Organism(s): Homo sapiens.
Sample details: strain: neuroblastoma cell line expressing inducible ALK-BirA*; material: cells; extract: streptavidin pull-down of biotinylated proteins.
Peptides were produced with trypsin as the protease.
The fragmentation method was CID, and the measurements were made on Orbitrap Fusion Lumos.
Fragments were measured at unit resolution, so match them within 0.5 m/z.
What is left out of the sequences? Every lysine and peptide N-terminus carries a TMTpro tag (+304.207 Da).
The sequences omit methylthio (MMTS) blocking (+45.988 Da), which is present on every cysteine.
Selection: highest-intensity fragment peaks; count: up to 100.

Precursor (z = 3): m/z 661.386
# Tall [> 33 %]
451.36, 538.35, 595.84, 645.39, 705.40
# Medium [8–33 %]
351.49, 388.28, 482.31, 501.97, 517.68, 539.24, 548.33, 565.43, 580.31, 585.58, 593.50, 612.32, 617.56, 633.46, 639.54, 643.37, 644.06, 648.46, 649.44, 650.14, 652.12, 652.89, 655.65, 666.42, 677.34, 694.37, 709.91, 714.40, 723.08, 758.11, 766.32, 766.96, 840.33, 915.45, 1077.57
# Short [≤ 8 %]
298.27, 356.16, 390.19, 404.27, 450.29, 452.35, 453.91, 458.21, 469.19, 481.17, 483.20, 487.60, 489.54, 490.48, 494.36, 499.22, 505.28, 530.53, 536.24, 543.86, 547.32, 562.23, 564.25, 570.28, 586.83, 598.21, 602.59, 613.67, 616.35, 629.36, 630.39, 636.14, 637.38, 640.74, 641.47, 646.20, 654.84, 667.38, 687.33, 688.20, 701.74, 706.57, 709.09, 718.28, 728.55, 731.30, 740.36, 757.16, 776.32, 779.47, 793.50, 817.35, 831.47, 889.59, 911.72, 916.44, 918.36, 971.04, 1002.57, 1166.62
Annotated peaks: y1 = 451.36, y1 isotope = 452.35, b7²⁺ = 501.97, b2 = 505.28, y2 = 538.35, b9-H2O²⁺ = 593.50, y9²⁺ = 639.54, y3-H2O = 648.46, y3-NH3 = 649.44, b10-H2O²⁺ = 650.14, p-H2O³⁺ = 655.65, y3 = 666.42, y3 isotope = 667.38, b4 = 705.40, b4 isotope = 706.57, b11²⁺ = 723.08, b12²⁺ = 766.32, y4 = 779.47, b6 = 915.45, b6 isotope = 916.44, b7 = 1002.57
Best hit: AESLPLSSNLQSK (0.99)
Calculated monoisotopic mass: 1981.1341 Da | Bonds covered: 8 of 12 | Protein's organism: Homo sapiens | Neutral mass: 1981.136 Da